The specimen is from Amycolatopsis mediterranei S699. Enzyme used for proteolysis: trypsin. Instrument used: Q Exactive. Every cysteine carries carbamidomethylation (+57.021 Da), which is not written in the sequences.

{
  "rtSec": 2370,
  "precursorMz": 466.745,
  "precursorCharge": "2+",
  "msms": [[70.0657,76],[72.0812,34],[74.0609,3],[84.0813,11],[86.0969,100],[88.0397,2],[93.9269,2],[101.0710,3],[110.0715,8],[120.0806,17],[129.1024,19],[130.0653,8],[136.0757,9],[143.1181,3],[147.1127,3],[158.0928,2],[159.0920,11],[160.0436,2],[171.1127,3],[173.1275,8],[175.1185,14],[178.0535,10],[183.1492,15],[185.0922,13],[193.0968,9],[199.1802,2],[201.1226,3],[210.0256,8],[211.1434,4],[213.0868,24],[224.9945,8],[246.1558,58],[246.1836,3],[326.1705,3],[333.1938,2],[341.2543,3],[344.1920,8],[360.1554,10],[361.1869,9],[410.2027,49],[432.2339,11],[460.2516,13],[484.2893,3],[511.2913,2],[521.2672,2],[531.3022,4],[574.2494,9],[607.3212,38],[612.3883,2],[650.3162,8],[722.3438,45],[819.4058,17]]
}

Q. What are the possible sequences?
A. LPDFVDAR, probability 99%

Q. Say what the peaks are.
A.
70.07	imm(P)
72.08	imm(V)
86.10	imm(L/I)
88.04	imm(D)
120.08	imm(F)
158.09	y1-17
175.12	y1
183.15	a2
185.09	int. PD-28
211.14	b2
213.09	int. PD
246.16	y2
326.17	b3
360.16	int. PDF
361.19	y3
410.20	y7^2+
460.25	y4
574.25	int. PDFVD
607.32	y5
722.34	y6
819.41	y7

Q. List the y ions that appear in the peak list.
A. y1, y2, y3, y4, y5, y6 and y7.

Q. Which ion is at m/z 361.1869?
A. m/z 361.1869 is identified as y3, representing the last 3 residues (DAR), charge 1+.